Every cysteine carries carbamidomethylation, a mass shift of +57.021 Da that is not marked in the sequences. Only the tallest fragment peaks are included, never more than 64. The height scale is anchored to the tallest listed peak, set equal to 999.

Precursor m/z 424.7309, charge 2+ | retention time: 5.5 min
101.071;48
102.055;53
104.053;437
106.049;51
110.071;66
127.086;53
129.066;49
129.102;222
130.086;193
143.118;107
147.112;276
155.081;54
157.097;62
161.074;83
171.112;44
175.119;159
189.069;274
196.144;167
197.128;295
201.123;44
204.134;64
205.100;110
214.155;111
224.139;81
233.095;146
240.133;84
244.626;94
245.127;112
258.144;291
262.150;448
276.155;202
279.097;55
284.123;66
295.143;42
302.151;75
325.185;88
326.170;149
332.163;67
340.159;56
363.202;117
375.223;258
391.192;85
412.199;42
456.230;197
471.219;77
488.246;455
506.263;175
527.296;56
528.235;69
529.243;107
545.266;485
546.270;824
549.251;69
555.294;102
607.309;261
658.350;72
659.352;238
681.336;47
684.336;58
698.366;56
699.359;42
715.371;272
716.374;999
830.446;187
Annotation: y1 +K at 147.112, y2 +E at 276.155, y3 +V at 375.223, y4 +M at 506.263, y5 +T at 607.309, y1-H2O at 129.102, y1-NH3 at 130.086, y2-H2O at 258.144, b2-H2O at 224.139, b3-H2O at 325.185, b3-NH3 at 326.170, b4-H2O at 456.230, b5-H2O at 555.294, b6-H2O at 684.336, a1 at 101.071, a2 at 214.155, int. TMV at 332.163, imm. E at 102.055, imm. M at 104.053
ID: QLTMVEK
P(correct): 99%
Other candidates: none
PTMs: none
Error: -0.1 ppm
Bond coverage: 5 of 6
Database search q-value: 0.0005
Measured neutral mass: 847.447 Da
Order not fixed by the main ion series: Q1-L2

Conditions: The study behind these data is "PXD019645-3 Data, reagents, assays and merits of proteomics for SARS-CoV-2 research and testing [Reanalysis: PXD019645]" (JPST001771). The sample: material: cells. Protein digestion was performed with trypsin. Mass spectrometer used: Orbitrap Fusion Lumos.